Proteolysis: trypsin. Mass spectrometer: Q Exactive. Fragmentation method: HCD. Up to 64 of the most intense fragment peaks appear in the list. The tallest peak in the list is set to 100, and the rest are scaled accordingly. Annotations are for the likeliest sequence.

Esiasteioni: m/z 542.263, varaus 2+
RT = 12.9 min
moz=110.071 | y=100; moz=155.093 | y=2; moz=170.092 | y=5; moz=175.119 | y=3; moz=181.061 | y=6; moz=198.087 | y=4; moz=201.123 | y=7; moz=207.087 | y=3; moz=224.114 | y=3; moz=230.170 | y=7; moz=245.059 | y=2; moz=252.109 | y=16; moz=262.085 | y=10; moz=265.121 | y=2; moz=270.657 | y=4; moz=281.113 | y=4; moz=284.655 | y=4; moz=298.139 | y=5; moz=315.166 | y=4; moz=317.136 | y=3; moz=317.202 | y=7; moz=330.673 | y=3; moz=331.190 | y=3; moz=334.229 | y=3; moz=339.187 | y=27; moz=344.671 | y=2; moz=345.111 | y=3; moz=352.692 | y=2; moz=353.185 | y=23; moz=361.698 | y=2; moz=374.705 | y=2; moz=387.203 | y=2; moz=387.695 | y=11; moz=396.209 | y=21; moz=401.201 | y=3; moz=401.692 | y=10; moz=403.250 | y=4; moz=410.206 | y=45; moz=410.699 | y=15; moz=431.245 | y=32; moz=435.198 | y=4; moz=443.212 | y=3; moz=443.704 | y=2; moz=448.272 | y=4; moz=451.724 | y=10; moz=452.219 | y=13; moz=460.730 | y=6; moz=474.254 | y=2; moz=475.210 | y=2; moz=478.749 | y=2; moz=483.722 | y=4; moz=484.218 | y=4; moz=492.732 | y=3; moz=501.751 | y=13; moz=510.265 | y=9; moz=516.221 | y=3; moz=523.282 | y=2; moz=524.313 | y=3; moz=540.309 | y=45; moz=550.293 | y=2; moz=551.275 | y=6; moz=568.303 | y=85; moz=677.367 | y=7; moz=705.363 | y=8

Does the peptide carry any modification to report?
Yes, it has a TMT 6/10/11-plex tag on the N-terminus and oxidation on M6.

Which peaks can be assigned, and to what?
265.12 -> y2+, 516.22 -> y4+, 317.20 -> b1+, 431.25 -> b2+, 568.30 -> b3+, 705.36 -> b4+, 353.19 -> b4++, 410.21 -> b5++, 483.72 -> b6++, 201.12 -> y2-CH4SO+, 315.17 -> y3-CH4SO+, 550.29 -> b3-H2O+, 551.28 -> b3-NH3+, 344.67 -> b4-NH3++, 401.20 -> b5-H2O++, 401.69 -> b5-NH3++, 475.21 -> b6-NH3++, 403.25 -> a2+, 540.31 -> a3+, 677.37 -> a4+, 510.27 -> precursor-CH4SO++, 224.11 -> int NH-CO, 252.11 -> int NH, 262.09 -> int NM[Oxidation], 110.07 -> imm(H), 230.17 -> intact tag

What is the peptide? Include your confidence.
[TMT6plex]-SNHHNM[Oxidation]V (prob. 99%)

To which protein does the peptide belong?
Phospholipid phosphatase 3 (Plpp3, P97544), residues 306 to 312 (other genes whose proteins hold it: 1).

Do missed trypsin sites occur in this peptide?
Missed cleavages: none.

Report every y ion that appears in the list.
y2 and y4.